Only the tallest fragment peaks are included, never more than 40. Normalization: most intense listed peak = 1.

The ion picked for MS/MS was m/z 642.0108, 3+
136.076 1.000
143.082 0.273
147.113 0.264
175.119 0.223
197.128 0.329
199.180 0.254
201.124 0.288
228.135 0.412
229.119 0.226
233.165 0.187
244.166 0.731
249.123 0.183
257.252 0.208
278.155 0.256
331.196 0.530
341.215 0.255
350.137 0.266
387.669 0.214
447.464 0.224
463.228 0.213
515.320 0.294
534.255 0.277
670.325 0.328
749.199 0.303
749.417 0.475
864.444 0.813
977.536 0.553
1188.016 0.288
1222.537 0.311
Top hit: AASGDLATFLIDYALASPK, fairly high
Modified residues: none | Elemental formula: C88H138N20O28 | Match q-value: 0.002 | Stretches of unproven order: S3-L10, Y13-A14, L15-A16
Fragment matches:
136.08 Imm-Y
143.08 b2
147.11 y1
201.12 internal DL-CO
229.12 internal DL
244.17 y2
249.12 internal TF
331.20 y3
350.14 internal DYA
515.32 y5
749.42 y7
864.44 y8
977.54 y9

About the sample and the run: The proteins underwent trypsin digestion. Peptides were fragmented with HCD.